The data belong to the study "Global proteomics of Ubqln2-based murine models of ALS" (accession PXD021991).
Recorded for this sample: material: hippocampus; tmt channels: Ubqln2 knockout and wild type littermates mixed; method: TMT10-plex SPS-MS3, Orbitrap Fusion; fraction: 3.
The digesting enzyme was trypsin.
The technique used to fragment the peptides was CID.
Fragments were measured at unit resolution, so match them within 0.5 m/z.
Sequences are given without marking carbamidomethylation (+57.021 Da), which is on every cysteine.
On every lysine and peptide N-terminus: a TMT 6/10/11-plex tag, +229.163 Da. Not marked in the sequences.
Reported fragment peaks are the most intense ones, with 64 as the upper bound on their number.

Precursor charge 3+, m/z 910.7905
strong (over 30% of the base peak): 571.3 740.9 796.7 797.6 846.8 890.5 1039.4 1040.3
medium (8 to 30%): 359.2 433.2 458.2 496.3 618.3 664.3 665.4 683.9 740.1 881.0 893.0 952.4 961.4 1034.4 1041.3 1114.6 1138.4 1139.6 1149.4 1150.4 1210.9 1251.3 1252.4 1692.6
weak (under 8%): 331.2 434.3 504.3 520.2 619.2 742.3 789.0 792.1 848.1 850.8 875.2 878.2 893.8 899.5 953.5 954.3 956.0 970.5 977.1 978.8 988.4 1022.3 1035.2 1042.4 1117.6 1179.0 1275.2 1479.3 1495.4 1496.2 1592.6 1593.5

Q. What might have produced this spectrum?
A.
  KCEDEDMILVSCQCAGK - near certain

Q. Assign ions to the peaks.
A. y1-NH3 359.2, y2 433.2, b4 2+ 496.3, y3 504.3, y7 2+ 520.2, b6 2+ 618.3, y4 664.3, y4 isotope 665.4, b7 2+ 683.9, b8 2+ or y11-NH3 2+ 740.1, b9 2+ 796.7, b10 2+ 846.8, b11-H2O 2+ 881.0, y6 952.4, y6 isotope 953.5, b12-NH3 2+ or b12-H2O 2+ 961.4, y7-NH3 1022.3, b13 2+ 1034.4, y7 1039.4, y7 isotope 1040.3, y8 1138.4, y8 isotope 1139.6, b15 2+ 1149.4

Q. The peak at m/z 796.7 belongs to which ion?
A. The ion observed at m/z 796.7 is b9 2+. It represents the first 9 residues (KCEDEDMIL), charge 2+.

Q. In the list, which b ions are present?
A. b4, b6, b7, b9, b10, b13 and b15.